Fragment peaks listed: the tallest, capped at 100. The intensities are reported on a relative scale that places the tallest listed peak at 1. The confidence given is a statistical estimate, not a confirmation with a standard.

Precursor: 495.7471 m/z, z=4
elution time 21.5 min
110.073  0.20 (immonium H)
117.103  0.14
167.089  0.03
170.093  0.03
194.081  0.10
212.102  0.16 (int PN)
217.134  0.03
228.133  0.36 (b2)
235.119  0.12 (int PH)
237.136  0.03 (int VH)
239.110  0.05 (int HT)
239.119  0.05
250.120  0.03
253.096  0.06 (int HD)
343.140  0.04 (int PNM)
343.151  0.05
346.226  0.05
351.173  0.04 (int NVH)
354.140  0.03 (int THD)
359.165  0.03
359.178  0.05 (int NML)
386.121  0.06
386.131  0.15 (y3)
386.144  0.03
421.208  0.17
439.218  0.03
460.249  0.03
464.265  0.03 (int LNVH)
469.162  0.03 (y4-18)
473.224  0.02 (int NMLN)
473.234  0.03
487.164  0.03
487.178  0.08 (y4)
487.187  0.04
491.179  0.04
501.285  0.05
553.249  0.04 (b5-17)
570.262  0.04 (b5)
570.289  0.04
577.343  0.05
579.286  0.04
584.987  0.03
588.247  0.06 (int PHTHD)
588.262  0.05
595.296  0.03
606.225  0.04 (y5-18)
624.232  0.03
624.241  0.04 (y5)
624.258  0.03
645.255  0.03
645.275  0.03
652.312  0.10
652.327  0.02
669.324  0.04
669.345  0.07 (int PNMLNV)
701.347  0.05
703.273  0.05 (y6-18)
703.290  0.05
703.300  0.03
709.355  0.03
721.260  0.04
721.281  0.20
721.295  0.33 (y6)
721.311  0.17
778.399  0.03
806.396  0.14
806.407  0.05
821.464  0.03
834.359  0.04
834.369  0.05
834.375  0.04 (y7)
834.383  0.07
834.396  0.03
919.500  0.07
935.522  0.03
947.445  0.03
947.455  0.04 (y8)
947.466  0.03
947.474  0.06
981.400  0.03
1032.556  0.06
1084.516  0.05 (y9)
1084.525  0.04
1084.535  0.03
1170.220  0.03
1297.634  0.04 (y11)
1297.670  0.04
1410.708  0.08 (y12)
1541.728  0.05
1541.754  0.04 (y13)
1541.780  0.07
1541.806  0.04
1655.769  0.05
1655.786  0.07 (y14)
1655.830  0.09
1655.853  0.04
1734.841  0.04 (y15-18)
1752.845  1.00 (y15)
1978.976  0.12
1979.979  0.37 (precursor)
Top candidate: VQPNMLNVHLLPHTHDD
Conf.: 0.99
Theoretical neutral mass: 1978.9683 Da; Explained intensity: 53%; Bonds covered: 12 of 16; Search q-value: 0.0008; Source protein: Lysosomal alpha-mannosidase (MAN2B1, O00754); Taxon: Homo sapiens; Order taken from the database: V1-Q2, N7-V8, H15-D17

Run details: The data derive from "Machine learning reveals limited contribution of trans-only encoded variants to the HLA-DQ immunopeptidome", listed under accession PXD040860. Derived from Homo sapiens. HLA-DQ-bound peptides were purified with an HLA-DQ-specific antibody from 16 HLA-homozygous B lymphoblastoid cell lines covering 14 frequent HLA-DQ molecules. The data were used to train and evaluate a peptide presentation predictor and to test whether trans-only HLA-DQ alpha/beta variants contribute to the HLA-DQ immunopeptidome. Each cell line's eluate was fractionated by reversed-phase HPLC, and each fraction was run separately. Recorded for this sample: run type: fraction series; strain: IHW09100; material: HLA-homozygous B lymphoblastoid cells; medium: RPMI with 15% fetal bovine serum and sodium pyruvate; extract: HLA-DQ-bound peptides (SPVL3 antibody affinity eluate); fraction: RP-HPLC fraction 21. The peptides were measured without protease digestion. Acquired on TripleTOF 5600.